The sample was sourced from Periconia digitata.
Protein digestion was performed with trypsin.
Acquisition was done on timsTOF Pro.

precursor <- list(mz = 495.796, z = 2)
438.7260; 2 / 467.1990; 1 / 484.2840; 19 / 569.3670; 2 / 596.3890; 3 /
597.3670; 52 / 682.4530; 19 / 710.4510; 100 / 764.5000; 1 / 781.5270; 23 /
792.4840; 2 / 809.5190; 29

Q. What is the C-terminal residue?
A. Y = tyrosine.

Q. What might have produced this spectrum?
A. RVLDLLVY - probable, 95%

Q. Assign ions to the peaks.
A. 484.28 -> b4, 597.37 -> b5, 710.45 -> b6, 781.53 -> a7, 792.48 -> b7-NH3, 809.52 -> b7

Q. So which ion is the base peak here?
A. The m/z 710.4510 peak is b6, meaning the first 6 residues (RVLDLL), charge 1+.

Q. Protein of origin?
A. Glyceraldehyde-3-phosphate dehydrogenase (PDIGIT_LOCUS4176, A0A9W4U990), residues 322 to 329.

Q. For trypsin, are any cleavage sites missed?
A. 1; cleavage was missed after R1.